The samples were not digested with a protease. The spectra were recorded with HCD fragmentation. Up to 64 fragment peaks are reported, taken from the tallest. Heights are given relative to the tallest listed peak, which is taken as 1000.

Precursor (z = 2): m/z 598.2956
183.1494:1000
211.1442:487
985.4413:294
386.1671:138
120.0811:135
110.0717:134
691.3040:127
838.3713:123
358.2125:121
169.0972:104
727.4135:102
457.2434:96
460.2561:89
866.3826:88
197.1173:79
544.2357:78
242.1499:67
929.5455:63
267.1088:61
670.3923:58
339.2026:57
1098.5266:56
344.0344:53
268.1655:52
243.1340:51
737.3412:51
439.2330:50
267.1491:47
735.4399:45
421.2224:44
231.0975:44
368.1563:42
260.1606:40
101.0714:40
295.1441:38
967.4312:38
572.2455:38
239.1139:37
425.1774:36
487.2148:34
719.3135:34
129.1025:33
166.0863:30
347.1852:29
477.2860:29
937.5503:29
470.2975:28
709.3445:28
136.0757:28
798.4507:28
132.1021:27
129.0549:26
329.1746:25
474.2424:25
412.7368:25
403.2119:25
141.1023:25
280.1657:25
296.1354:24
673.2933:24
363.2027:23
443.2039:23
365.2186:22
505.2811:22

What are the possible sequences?
PIFFFGTHET
Confidence: 99%
Not ruled out: -

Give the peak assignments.
110.0717,imm H
120.0811,imm F
183.1494,a2
211.1442,b2
231.0975,y2-H2O
239.1139,int(TH)
267.1088,int(HE)
267.1491,int(FF-CO)
295.1441,int(FF)
296.1354,int(GTH)
358.2125,b3
368.1563,y3-H2O
386.1671,y3
425.1774,int(GTHE)
443.2039,int(FGTH)
474.2424,b8^2
477.2860,a4
487.2148,y4
505.2811,b4
544.2357,y5
673.2933,y6-H2O
691.3040,y6
838.3713,y7
967.4312,y8-H2O
985.4413,y8
1098.5266,y9
Looks chimeric with: PAVPPPPAPLQI, charge 2, m/z 598.86; its peaks: y1 132.1021, b2 169.0972, y2 260.1606, b3 268.1655, b4 365.2186, y4 470.2975, b8 727.4135, y7 735.4399, y9 929.5455, b10 937.5503